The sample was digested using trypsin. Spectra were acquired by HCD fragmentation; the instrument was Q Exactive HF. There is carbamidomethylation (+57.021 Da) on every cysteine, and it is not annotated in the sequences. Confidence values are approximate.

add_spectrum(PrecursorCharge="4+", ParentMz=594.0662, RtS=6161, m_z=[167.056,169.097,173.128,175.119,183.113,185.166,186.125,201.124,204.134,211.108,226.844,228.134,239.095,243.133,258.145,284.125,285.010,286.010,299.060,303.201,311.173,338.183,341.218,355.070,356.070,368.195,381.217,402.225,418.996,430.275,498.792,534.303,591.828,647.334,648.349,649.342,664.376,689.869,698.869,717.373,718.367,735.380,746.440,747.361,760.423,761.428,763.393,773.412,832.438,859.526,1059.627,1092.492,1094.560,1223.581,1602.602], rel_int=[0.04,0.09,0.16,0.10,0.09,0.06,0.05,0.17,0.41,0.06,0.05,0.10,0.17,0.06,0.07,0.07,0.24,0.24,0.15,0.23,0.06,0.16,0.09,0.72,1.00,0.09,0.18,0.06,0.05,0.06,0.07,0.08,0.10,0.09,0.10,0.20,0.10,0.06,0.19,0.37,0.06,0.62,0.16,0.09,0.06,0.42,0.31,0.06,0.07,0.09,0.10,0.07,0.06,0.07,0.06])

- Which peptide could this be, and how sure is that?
  LSHPVNSIEVDGEHITTQIVGK (99%)

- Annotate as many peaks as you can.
  173.128 = a2, 183.113 = b2-H2O, 186.125 = y2-H2O, 201.124 = b2, 204.134 = y2, 243.133 = int. IE, 303.201 = y3, 311.173 = int. PVN, 338.183 = b3, 341.218 = int. QIV, 368.195 = b7^2, 498.792 = y9^2, 534.303 = b5, 591.828 = y11^2, 648.349 = b6, 649.342 = y12^2, 689.869 = y13-H2O^2, 698.869 = y13^2, 717.373 = b7-H2O, 735.380 = b7, 746.440 = y7, 763.393 = y14^2, 859.526 = y8

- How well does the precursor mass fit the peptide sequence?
  m/z calculated: 594.0657. Resulting error: +0.9 ppm.